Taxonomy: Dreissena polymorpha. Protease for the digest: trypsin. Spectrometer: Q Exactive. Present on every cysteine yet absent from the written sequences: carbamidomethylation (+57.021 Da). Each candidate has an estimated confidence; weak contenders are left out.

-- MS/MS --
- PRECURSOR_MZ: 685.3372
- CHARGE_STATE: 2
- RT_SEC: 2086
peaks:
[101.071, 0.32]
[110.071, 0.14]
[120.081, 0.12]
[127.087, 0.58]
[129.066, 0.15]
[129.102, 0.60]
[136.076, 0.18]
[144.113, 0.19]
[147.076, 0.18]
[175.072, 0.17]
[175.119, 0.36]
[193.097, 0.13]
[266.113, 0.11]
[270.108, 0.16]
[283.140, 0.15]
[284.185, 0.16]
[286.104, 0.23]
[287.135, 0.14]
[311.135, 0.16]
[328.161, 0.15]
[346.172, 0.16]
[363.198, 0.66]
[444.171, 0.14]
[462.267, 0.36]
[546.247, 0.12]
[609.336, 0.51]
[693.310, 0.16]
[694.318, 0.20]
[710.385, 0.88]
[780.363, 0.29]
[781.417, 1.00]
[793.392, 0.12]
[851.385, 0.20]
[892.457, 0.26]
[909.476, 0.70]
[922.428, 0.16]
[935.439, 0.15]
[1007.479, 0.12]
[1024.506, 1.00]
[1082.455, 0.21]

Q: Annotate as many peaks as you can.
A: immonium Q (101.07); immonium F (120.08); a2 (147.08); b2 (175.07); y1 (175.12); int(K(carb)D) (287.14); b3-H2O (328.16); b3 (346.17); y3 (363.20); b4-NH3 (444.17); y4 (462.27); y5 (609.34); y6 (710.39); y7 (781.42); y8-NH3 (892.46); y8 (909.48); b9 (1007.48); y9 (1024.51)

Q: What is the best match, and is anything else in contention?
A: SSK(carb)DQATFVSTR
Confidence: 90%

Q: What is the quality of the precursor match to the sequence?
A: Expected m/z 685.3390; deviation -2.6 ppm.

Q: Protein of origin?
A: Dolichyl-diphosphooligosaccharide--protein glycosyltransferase subunit 1 (DPMN_005286, A0A9D4MRV9), residues 503 to 514.